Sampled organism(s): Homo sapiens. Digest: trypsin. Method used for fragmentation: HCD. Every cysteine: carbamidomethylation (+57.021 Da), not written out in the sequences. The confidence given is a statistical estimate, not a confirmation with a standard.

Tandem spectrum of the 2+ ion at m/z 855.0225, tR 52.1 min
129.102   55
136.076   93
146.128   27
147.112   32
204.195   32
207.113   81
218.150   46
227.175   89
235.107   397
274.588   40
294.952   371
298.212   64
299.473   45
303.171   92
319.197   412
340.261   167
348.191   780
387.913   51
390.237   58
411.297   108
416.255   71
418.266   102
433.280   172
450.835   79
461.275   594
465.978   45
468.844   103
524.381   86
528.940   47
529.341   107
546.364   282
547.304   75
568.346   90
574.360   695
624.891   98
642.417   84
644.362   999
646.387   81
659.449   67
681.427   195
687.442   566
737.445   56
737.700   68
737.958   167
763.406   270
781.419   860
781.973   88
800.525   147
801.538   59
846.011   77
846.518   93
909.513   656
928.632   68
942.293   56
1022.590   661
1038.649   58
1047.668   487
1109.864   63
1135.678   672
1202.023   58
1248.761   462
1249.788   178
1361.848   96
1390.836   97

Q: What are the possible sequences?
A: YALLLLLKHPEVTAK 0.99

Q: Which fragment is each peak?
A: y1-H2O at 129.10, immonium Y at 136.08, y1 at 147.11, a2 at 207.11, y2 at 218.15, int LL at 227.18, b2 at 235.11, int ALL at 298.21, y3 at 319.20, int LLL at 340.26, b3 at 348.19, int ALLL at 411.30, y4 at 418.27, a4 at 433.28, b4 at 461.28, a5 at 546.36, y5 at 547.30, y10^2+ at 568.35, b5 at 574.36, y11^2+ at 624.89, y6 at 644.36, b11^2+ at 646.39, a6 at 659.45, y12^2+ at 681.43, b6 at 687.44, b13-H2O^2+ at 737.45, y13^2+ at 737.96, y7-H2O at 763.41, y7 at 781.42, b14^2+ at 781.97, b7 at 800.53, precursor-H2O^2+ at 846.01, precursor-NH3^2+ at 846.52, y8 at 909.51, b8 at 928.63, y9 at 1022.59, b9-H2O at 1047.67, y10 at 1135.68, y11 at 1248.76, y12 at 1361.85, b12 at 1390.84

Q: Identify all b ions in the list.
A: b2, b3, b4, b5, b6, b7, b8, b11, b12 and b14.

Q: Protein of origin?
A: Cytochrome P450 2C9 (CYP2C9, P11712), residues 308 to 322; number of other genes with the same peptide: 1.

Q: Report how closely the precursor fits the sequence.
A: theoretical_mz=855.0216; error=+1.0 ppm.